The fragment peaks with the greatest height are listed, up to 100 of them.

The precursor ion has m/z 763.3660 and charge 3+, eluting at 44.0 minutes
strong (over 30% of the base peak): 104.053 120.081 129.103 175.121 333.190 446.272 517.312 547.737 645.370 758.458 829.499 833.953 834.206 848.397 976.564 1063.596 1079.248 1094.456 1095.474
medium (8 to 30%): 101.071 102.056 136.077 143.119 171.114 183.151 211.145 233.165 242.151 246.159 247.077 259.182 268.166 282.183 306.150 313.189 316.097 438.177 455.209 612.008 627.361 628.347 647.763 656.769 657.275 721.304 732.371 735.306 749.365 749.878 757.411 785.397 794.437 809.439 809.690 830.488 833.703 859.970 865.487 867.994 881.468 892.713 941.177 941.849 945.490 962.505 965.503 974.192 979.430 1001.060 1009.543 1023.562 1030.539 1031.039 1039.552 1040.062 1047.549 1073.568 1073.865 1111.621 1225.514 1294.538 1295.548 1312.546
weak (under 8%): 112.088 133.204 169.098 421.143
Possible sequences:
1) AGDGHPAEIMDMSFALQALSAR (confidence 99%)
PTMs: none | Molecular formula: C97H154N28O32S2 | Cleavages seen: 15 of 21 | Neutral mass: 2287.076 Da | Residues whose order the peaks leave open: A1-H5, P6-E8
Matched peaks: y(6) at 645.370; y(8) at 829.499; immonium F at 120.081; y(7) at 758.458; y(5) at 517.312; immonium M at 104.053; y(3) at 333.190; y(4) at 446.272; b(11) at 1094.456; b(9) at 848.397; y(9) at 976.564; y(1) at 175.121; b(11)^2+ at 547.737; y(10) at 1063.596; b(8) at 735.306; b(13)-18^2+ at 647.763; b(13)-18 isotope at 1295.548; b(13)-18 at 1294.538; b(10) at 979.430; b(13) at 1312.546; y(6)-17 at 628.347; a(2) at 101.071; b(13)^2+ isotope at 657.275; b(5) at 438.177; b(12) at 1225.514; b(13)^2+ at 656.769; b(14)-18^2+ at 721.304; int(LQ) at 242.151; int(ALQ) at 313.189; y(6)-18 at 627.361; int(MD) at 247.077; y(2) at 246.159; immonium E at 102.056; int(PA) at 169.098; immonium R-17 at 112.088

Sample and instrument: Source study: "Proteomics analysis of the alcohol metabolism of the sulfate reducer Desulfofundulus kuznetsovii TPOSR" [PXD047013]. The sample was taken from Desulfofundulus sp. TPOSR. Sample details: strain: TPOSR (DSM 110707); genome: GCF_011393055.1; material: cells; treatment: lactate (20 mM) as electron donor; time: mid-exponential phase. Digest: trypsin. Setup: Orbitrap Exploris 480, HCD.